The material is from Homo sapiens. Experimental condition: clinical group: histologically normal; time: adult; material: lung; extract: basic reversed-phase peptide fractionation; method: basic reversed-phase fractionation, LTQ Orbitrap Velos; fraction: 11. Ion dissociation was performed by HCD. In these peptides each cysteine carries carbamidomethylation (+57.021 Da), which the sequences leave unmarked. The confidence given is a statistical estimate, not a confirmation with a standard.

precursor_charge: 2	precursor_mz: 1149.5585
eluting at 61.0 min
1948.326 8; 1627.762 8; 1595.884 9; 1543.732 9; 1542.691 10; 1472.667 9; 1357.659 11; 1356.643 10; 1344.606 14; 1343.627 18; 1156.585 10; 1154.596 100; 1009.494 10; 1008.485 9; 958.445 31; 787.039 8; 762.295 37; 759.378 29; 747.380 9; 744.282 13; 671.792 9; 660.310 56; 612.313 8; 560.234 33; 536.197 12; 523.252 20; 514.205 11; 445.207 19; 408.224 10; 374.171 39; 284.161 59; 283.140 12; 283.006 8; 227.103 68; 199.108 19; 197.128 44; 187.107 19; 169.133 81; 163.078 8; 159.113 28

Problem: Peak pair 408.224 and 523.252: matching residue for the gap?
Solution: The interval measures 115.028 and matches aspartate (D), residue mass 115.027.

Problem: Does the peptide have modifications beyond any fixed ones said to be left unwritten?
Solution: No, none to report.

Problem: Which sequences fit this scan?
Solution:
1. SVPVPEFADSDPANIVHDFNK | near certain, 99%

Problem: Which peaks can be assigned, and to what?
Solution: 1154.596 is y10, 169.133 is int VP-CO, 227.103 is int PE, 284.161 is b3, 660.310 is y5, 197.128 is int VP, 374.171 is int PEF, 560.234 is int PEFAD, 958.445 is y17^2, 759.378 is y6, 159.113 is a2, 523.252 is y4, 199.108 is int PE-CO, 187.107 is b2, 445.207 is int PEFA, 283.140 is int PAN, 514.205 is int HDFN, 1356.643 is y12, 408.224 is y3

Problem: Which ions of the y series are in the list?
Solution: y3, y4, y5, y6, y10, y12 and y17.